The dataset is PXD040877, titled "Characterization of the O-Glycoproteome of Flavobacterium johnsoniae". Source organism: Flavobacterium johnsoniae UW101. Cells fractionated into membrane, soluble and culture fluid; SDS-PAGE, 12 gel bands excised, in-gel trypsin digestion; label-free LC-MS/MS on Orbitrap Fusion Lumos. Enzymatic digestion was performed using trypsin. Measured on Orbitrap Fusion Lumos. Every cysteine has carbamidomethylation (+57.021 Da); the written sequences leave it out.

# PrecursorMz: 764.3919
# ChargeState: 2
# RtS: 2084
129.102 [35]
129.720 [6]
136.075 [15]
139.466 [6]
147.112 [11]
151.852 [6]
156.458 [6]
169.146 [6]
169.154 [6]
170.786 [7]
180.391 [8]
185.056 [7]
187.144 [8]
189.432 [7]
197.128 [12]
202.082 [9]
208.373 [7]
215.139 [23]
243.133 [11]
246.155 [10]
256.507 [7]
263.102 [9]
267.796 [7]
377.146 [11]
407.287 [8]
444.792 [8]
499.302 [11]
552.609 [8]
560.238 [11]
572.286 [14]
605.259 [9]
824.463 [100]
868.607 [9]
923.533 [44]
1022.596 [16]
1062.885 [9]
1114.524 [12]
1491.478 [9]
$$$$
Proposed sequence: FDNEVVPVEVPQR
Conf.: very strong, 99%
Modifications: none
Chemical formula: C68H106N18O22
Monoisotopic mass: 1526.7729 Da
Intensity explained: 39%
Backbone bonds with an ion: 6 of 12
Measured neutral mass: 1526.769 Da
Peak identities: 263.10 -> b2; 377.15 -> b3; 499.30 -> y4; 605.26 -> b5; 824.46 -> y7; 923.53 -> y8; 1022.60 -> y9